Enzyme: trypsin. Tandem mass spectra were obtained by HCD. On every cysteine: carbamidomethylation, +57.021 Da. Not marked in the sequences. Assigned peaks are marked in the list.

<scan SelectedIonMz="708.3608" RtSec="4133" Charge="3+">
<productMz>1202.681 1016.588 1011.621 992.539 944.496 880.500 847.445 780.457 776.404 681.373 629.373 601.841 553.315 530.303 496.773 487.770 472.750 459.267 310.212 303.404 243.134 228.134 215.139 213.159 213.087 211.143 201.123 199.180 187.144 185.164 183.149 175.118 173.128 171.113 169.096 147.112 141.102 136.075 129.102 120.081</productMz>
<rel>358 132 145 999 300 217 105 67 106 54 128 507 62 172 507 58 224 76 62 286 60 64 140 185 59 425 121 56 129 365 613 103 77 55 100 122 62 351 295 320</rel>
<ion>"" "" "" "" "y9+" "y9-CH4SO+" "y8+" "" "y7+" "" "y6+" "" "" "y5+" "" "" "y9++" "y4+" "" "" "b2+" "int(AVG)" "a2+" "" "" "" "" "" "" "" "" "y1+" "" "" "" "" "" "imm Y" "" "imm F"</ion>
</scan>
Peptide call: LEDAVGLGGFGYPAM[Oxidation]VAVNAR
Reliability: 0.90
Mods: oxidation on M15; Elemental formula: C94H147N25O29S; Matched intensity: 29%; Backbone bonds with an ion: 8 of 20; Neutral mass: 2122.061 Da; Stretches of unproven order: L1-E2, D3-Y12, V18-A20